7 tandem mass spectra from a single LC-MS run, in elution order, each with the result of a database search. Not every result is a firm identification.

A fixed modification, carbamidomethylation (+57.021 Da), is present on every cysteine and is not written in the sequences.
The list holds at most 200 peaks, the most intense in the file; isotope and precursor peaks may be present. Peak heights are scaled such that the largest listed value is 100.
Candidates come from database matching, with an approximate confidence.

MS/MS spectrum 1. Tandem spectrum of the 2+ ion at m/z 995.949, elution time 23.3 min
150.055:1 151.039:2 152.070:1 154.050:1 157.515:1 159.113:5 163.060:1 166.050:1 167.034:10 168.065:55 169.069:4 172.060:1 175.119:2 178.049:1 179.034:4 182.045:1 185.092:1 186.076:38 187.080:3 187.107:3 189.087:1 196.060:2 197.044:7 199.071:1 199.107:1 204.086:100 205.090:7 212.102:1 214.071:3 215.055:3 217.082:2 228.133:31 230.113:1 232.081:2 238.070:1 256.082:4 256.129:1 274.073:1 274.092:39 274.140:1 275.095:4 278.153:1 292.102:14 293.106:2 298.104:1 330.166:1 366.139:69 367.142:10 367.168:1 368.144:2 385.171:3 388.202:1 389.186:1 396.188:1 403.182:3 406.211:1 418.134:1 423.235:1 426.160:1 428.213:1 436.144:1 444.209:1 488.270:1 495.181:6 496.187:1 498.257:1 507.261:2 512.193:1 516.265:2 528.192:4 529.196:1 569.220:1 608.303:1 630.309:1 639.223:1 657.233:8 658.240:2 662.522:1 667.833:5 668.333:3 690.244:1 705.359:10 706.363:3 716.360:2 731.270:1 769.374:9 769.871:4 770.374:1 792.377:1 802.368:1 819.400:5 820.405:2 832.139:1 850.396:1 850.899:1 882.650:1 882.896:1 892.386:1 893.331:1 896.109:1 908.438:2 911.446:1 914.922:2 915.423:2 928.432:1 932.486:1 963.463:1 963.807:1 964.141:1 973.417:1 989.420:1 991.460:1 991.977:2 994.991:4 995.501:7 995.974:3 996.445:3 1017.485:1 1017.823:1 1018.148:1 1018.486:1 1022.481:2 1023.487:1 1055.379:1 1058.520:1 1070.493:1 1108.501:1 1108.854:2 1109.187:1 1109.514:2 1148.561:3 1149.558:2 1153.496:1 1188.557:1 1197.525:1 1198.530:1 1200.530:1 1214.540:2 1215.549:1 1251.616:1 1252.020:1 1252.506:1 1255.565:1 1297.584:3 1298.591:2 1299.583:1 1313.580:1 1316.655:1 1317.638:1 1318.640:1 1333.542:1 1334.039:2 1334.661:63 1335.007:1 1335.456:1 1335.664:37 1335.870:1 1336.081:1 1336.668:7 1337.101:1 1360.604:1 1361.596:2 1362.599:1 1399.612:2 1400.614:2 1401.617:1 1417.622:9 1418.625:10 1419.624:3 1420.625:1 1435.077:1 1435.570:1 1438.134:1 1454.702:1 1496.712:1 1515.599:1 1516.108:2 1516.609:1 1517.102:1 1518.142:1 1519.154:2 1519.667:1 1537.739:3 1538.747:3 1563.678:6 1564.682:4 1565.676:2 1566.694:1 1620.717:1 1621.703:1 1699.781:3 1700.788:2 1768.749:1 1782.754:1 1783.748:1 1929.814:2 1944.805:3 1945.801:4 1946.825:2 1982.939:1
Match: SVSEINPTTQMK + O-linked sugar of composition HexNAc1Hex1NeuAc1 (+656.228 Da) (site open)
Estimated probability: 90%
Measured neutral mass: 1989.883 Da
Peaks accounted for: 159.113: a2+, 168.065: oxonium HexNAc-2H2O, 169.069: oxonium HexNAc-2H2O isotope, 186.076: oxonium HexNAc-H2O, 187.080: oxonium HexNAc-H2O isotope, 187.107: b2+, 189.087: internal SE-CO, 199.071: internal SE-H2O, 199.107: internal PT, 204.086: oxonium HexNAc, 205.090: oxonium HexNAc isotope, 212.102: internal NP, 217.082: internal SE, 228.133: internal IN, 230.113: internal TQ, 274.092: oxonium NeuAc-H2O, 275.095: oxonium NeuAc-H2O isotope, 292.102: oxonium NeuAc, 293.106: oxonium NeuAc isotope, 330.166: internal SEI, 366.139: oxonium HexHexNAc, 367.142: oxonium HexHexNAc isotope, 368.144: oxonium HexHexNAc 2nd isotope, 385.171: b4-H2O+, 388.202: y3-H2O+, 403.182: b4+, 406.211: y3+, 428.213: internal PTTQ, 444.209: internal SEIN, 488.270: a5+, 498.257: b5-H2O+, 507.261: y4+, 516.265: b5+, 630.309: b6+, 657.233: oxonium HexHexNAcNeuAc, 658.240: oxonium HexHexNAcNeuAc isotope, 667.833: Y0++, 668.333: Y0++ isotope, 705.359: y6+, 706.363: y6+ isotope, 769.374: Y1++, 769.871: Y1++ isotope, 770.374: Y1++ 2nd isotope, 819.400: y7+, 820.405: y7+ isotope, 932.486: y8+, 1148.561: y10+, 1149.558: y10+ isotope, 1334.661: Y0+, 1335.664: Y0+ isotope, 1336.668: Y0+ 2nd isotope, 1537.739: Y1+, 1538.747: Y1+ isotope

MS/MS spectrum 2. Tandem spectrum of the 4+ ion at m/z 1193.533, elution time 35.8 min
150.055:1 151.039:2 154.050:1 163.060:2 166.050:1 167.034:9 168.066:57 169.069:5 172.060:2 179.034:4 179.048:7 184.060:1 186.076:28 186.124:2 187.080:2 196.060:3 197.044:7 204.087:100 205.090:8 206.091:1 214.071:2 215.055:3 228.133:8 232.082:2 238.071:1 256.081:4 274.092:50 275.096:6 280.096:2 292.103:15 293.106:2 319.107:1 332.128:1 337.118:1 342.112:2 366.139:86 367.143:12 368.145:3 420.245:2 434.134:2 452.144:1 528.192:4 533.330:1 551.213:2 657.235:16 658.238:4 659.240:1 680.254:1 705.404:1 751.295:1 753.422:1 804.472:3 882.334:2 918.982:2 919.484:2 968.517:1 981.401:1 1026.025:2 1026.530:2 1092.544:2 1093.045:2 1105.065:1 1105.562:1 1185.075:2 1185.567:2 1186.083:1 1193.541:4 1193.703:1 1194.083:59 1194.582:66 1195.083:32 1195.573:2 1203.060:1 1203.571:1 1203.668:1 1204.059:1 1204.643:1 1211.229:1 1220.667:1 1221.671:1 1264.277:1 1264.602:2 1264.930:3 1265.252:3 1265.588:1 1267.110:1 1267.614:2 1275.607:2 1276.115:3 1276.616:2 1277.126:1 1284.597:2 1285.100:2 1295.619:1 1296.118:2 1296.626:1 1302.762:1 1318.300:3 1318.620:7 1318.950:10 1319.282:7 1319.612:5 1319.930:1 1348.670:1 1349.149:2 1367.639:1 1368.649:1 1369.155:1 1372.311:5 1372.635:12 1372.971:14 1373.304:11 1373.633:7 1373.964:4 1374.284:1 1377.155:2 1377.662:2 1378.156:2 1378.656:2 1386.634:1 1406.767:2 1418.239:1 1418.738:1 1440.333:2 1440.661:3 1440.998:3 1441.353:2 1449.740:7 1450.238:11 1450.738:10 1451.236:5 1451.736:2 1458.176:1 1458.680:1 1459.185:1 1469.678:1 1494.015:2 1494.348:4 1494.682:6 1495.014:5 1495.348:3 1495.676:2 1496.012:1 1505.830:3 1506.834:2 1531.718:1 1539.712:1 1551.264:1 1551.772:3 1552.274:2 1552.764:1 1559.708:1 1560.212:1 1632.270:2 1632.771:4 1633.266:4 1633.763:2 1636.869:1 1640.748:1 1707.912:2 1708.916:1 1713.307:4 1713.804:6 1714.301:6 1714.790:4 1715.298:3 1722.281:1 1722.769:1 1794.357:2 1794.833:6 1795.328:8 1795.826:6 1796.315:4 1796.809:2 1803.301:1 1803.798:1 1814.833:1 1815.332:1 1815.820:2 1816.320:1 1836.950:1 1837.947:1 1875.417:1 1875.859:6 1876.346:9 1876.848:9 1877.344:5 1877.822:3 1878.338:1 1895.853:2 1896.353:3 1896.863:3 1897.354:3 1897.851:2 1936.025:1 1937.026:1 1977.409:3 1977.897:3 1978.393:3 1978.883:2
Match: no peptide assigned
Measured neutral mass: 4770.103 Da

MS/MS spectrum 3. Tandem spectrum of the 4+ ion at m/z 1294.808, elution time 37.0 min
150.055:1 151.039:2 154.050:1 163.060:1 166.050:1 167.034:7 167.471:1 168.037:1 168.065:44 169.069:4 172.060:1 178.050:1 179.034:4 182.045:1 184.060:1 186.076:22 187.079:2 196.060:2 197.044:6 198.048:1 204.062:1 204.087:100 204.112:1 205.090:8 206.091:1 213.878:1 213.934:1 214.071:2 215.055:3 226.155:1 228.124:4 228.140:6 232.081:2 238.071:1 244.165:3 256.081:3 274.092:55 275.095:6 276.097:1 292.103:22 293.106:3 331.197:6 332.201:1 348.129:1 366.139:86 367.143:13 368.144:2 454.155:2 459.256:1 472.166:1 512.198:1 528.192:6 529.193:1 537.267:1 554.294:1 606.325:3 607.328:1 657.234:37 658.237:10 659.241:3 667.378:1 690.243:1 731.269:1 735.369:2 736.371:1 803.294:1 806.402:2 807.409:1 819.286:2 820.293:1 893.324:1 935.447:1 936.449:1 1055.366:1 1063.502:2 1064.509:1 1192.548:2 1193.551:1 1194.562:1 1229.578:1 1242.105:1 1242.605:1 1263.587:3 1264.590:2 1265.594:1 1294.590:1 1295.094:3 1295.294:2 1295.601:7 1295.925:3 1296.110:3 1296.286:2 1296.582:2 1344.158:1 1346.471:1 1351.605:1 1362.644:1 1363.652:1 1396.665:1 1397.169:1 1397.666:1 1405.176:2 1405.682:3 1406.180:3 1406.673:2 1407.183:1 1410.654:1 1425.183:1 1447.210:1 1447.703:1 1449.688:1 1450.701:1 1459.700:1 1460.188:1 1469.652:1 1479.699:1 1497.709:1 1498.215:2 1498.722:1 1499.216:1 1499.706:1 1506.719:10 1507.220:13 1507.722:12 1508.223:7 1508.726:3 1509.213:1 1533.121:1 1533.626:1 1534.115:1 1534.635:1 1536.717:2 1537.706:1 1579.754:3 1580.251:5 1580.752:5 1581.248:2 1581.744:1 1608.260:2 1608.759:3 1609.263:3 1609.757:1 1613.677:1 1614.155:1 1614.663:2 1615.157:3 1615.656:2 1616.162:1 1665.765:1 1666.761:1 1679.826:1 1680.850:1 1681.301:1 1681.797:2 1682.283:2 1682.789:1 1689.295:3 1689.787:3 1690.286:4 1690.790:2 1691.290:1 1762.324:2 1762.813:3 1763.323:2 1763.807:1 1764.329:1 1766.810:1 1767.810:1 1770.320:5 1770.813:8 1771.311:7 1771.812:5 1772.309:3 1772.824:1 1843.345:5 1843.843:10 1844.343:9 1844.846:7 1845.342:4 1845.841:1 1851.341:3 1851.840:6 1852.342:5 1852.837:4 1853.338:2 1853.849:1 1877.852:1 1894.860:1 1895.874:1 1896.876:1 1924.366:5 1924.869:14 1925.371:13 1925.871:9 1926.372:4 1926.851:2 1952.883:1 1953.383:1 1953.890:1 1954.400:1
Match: LPTQNITFQTESSVAEQEAEFQSPK plus an N-glycan near 2367 Da; its composition is open
Estimated probability: 90%
Measured neutral mass: 5175.203 Da
Peaks accounted for: 168.065: oxonium HexNAc-2H2O, 169.069: oxonium HexNAc-2H2O isotope, 186.076: oxonium HexNAc-H2O, 187.079: oxonium HexNAc-H2O isotope, 204.087: oxonium HexNAc, 205.090: oxonium HexNAc isotope, 206.091: oxonium HexNAc 2nd isotope, 226.155: y2-H2O+, 244.165: y2+, 274.092: oxonium NeuAc-H2O, 275.095: oxonium NeuAc-H2O isotope, 276.097: oxonium NeuAc-H2O 2nd isotope, 292.103: oxonium NeuAc, 293.106: oxonium NeuAc isotope, 331.197: y3+, 332.201: y3+ isotope, 366.139: oxonium HexHexNAc, 367.143: oxonium HexHexNAc isotope, 368.144: oxonium HexHexNAc 2nd isotope, 459.256: y4+, 528.192: oxonium Hex2HexNAc, 529.193: oxonium Hex2HexNAc isotope, 554.294: b5+, 606.325: y5+, 607.328: y5+ isotope, 657.234: oxonium HexHexNAcNeuAc, 658.237: oxonium HexHexNAcNeuAc isotope, 659.241: oxonium HexHexNAcNeuAc 2nd isotope, 735.369: y6+, 736.371: y6+ isotope, 806.402: y7+, 807.409: y7+ isotope, 935.447: y8+, 936.449: y8+ isotope, 1063.502: y9+, 1064.509: y9+ isotope, 1192.548: y10+, 1193.551: y10+ isotope, 1194.562: y10+ 2nd isotope, 1263.587: y11+, 1264.590: y11+ isotope, 1265.594: y11+ 2nd isotope, 1362.644: y12+, 1363.652: y12+ isotope, 1405.176: Y0++, 1405.682: Y0++ isotope, 1406.180: Y0++ 2nd isotope, 1406.673: Y0++ 3rd isotope, 1506.719: Y1++, 1507.220: Y1++ isotope, 1507.722: Y1++ 2nd isotope, 1508.223: Y1++ 3rd isotope, 1536.717: y14+, 1608.260: Y2++, 1608.759: Y2++ isotope, 1609.263: Y2++ 2nd isotope, 1609.757: Y2++ 3rd isotope, 1689.295: Y3++, 1689.787: Y3++ isotope, 1690.286: Y3++ 2nd isotope, 1690.790: Y3++ 3rd isotope, 1766.810: y16+, 1767.810: y16+ isotope, 1770.320: Y4++, 1770.813: Y4++ isotope, 1771.311: Y4++ 2nd isotope, 1771.812: Y4++ 3rd isotope, 1851.341: Y5++, 1851.840: Y5++ isotope, 1852.342: Y5++ 2nd isotope, 1852.837: Y5++ 3rd isotope, 1894.860: y17+, 1895.874: y17+ isotope, 1896.876: y17+ 2nd isotope

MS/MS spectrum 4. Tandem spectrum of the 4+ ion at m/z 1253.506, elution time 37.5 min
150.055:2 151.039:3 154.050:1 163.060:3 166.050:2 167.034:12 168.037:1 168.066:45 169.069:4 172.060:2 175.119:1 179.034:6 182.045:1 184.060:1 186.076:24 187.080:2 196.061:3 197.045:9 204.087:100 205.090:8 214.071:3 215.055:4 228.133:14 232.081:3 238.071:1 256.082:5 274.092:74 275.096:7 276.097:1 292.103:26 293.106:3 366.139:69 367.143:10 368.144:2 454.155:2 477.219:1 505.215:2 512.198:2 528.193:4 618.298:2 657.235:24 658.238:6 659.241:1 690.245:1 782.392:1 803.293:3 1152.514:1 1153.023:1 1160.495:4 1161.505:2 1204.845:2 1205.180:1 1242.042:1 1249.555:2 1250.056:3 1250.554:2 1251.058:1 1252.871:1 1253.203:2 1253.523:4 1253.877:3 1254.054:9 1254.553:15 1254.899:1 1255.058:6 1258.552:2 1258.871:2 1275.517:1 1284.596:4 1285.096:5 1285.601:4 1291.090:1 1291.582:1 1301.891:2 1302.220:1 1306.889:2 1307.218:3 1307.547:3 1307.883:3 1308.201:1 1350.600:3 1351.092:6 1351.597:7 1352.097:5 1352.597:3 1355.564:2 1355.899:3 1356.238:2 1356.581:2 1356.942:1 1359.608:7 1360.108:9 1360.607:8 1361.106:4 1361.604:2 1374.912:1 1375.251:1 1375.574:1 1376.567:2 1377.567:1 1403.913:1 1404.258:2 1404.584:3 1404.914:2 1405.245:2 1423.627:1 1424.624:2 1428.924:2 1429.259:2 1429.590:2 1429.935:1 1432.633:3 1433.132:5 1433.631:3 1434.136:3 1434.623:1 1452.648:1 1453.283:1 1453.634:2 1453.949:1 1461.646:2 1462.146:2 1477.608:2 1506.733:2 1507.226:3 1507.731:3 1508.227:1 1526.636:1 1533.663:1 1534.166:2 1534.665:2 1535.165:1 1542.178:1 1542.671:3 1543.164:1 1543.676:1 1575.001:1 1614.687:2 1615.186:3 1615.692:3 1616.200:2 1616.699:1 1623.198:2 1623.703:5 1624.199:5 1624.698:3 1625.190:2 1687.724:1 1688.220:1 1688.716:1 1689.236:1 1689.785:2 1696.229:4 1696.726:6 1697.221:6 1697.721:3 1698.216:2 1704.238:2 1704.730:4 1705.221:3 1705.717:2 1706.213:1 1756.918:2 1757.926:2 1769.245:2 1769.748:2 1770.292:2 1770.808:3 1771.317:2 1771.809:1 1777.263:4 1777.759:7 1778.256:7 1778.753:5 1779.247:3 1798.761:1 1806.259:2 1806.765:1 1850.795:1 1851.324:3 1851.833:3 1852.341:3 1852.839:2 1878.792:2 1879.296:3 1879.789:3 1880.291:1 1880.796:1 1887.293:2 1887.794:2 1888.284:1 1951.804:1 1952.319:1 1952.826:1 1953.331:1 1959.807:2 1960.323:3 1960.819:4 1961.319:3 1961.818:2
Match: QQQHLFGSNVTDCSGNFCLFR, glycosylated (about 2496 Da of glycan, composition uncertain)
Estimated probability: 90%
Measured neutral mass: 5009.995 Da
Peaks accounted for: 168.066: oxonium HexNAc-2H2O, 169.069: oxonium HexNAc-2H2O isotope, 175.119: y1+, 186.076: oxonium HexNAc-H2O, 187.080: oxonium HexNAc-H2O isotope, 204.087: oxonium HexNAc, 205.090: oxonium HexNAc isotope, 274.092: oxonium NeuAc-H2O, 275.096: oxonium NeuAc-H2O isotope, 276.097: oxonium NeuAc-H2O 2nd isotope, 292.103: oxonium NeuAc, 293.106: oxonium NeuAc isotope, 366.139: oxonium HexHexNAc, 367.143: oxonium HexHexNAc isotope, 368.144: oxonium HexHexNAc 2nd isotope, 505.215: b4-NH3+, 528.193: oxonium Hex2HexNAc, 618.298: b5-NH3+, 657.235: oxonium HexHexNAcNeuAc, 658.238: oxonium HexHexNAcNeuAc isotope, 659.241: oxonium HexHexNAcNeuAc 2nd isotope, 782.392: b6+, 1160.495: y9+, 1161.505: y9+ isotope, 1275.517: y10+, 1359.608: Y1++, 1360.108: Y1++ isotope, 1360.607: Y1++ 2nd isotope, 1361.106: Y1++ 3rd isotope, 1376.567: y11+, 1377.567: y11+ isotope, 1542.178: Y3++, 1542.671: Y3++ isotope, 1543.164: Y3++ 2nd isotope, 1543.676: Y3++ 3rd isotope, 1623.198: Y4++, 1623.703: Y4++ isotope, 1624.199: Y4++ 2nd isotope, 1624.698: Y4++ 3rd isotope

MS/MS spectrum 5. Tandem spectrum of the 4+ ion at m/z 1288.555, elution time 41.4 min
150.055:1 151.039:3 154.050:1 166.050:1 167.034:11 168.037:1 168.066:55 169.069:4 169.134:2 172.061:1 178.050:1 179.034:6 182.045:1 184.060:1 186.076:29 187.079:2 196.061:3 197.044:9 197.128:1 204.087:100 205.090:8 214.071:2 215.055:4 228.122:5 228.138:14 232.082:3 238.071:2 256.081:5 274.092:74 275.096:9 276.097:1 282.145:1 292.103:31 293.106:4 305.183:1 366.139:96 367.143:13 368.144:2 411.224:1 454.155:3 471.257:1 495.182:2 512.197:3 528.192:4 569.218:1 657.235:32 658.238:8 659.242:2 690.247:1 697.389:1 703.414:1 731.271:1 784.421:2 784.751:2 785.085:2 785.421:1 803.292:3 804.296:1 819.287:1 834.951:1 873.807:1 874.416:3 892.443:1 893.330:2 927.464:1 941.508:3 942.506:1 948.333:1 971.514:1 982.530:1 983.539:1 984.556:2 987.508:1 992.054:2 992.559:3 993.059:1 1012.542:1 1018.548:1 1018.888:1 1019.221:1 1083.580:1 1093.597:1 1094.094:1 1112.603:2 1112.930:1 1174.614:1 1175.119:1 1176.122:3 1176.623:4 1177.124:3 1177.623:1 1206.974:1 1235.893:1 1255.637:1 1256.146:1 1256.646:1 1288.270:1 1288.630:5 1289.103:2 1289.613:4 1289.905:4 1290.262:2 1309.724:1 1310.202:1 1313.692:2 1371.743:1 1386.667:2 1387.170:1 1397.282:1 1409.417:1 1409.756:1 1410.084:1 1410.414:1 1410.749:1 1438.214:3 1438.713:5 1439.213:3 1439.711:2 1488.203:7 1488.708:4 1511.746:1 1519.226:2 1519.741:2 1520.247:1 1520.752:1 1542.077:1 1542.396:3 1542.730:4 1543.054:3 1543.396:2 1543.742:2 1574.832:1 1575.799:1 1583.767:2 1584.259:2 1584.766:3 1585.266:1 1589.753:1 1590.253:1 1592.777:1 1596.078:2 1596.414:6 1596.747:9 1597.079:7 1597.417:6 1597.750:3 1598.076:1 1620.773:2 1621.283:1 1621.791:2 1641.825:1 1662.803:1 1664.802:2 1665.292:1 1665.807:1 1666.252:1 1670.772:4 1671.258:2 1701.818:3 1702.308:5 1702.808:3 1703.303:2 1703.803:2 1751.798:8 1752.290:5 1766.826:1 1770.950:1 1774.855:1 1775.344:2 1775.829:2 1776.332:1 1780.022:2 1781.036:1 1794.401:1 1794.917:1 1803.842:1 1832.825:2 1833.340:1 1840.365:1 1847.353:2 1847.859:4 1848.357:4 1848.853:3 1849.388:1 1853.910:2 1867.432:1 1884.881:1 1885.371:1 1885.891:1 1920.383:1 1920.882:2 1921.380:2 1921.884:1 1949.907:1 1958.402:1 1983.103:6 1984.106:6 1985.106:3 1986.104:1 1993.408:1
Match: unassigned
Measured neutral mass: 5150.191 Da

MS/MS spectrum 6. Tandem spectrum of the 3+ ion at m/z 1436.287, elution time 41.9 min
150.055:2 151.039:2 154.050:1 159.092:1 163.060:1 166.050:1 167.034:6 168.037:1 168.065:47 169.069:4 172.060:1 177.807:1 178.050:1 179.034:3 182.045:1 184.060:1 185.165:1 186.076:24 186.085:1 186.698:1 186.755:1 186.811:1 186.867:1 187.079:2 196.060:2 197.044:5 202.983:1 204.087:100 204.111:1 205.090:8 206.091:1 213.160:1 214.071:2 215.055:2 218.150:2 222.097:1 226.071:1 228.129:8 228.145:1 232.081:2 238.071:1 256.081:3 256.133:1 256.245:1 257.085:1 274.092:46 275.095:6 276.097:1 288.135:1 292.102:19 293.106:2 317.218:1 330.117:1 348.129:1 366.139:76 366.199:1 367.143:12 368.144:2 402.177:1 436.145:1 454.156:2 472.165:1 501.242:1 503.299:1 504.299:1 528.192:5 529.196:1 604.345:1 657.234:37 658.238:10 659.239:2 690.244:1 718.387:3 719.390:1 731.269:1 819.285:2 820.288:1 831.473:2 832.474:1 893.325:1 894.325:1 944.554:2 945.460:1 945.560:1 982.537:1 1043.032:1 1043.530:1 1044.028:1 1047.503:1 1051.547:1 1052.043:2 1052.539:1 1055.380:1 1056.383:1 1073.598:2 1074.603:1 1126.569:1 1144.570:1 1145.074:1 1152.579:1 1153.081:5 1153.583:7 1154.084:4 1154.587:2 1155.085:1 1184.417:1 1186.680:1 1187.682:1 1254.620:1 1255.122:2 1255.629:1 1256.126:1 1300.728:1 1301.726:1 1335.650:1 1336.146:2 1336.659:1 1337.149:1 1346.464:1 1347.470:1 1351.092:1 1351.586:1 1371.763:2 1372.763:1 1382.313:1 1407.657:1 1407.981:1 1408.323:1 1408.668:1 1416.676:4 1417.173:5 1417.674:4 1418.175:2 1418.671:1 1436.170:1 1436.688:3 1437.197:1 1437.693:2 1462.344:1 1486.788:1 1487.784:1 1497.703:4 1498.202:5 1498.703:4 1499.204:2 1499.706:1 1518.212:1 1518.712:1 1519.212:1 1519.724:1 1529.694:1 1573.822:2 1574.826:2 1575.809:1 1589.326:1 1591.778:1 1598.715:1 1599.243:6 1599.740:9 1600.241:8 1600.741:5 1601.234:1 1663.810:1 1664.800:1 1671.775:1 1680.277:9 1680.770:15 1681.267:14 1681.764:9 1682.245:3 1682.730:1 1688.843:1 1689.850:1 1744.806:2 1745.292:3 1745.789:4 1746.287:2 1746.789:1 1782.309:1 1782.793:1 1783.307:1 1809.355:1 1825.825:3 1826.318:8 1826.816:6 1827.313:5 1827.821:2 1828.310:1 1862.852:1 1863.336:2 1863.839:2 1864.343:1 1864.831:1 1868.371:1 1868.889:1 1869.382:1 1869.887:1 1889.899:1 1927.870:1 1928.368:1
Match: unknown
Measured neutral mass: 4305.839 Da

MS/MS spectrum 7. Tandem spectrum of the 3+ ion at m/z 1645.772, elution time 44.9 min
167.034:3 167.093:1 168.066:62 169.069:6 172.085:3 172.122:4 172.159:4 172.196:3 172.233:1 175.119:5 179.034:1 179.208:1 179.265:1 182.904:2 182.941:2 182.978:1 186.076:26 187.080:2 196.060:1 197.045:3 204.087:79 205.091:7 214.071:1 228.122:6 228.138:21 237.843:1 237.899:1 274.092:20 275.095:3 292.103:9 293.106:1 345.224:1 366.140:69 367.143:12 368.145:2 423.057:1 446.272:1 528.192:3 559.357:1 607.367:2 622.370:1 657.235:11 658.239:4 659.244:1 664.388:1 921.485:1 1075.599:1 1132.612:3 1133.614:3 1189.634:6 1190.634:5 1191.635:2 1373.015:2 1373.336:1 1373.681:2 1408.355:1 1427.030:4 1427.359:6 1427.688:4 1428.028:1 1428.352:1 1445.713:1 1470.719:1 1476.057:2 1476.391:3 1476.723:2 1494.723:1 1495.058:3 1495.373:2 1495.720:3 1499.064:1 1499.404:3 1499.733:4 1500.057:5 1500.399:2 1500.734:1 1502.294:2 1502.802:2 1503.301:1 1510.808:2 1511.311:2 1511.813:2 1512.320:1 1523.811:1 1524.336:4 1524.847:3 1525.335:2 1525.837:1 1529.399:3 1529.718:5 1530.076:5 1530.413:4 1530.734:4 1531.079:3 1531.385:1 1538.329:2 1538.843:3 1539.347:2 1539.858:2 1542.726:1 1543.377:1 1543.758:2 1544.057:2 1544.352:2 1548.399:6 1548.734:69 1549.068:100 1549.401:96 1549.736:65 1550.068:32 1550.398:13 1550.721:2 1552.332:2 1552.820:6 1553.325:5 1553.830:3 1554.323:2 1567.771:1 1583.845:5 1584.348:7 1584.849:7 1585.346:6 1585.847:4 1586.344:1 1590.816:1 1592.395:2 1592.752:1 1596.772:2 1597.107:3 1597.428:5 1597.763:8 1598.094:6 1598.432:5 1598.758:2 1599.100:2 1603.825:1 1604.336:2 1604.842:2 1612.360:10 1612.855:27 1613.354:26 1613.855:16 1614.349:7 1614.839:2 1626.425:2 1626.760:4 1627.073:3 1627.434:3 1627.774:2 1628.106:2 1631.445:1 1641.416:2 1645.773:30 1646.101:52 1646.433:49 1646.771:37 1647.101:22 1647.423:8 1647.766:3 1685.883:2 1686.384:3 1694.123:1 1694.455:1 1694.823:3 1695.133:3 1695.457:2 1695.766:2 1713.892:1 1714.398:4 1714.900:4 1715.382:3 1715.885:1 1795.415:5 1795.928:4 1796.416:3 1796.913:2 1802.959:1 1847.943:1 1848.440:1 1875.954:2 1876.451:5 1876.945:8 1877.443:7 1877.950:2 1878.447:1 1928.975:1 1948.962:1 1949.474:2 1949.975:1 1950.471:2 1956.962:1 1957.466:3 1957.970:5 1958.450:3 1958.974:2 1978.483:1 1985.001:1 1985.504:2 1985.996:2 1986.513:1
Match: not identified
Measured neutral mass: 4934.294 Da

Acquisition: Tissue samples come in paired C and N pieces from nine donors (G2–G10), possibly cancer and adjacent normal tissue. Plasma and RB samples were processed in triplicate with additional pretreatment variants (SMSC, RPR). Conditions of this sample: material: serum. Cleavage enzyme: trypsin. Note that fragmentation was by HCD.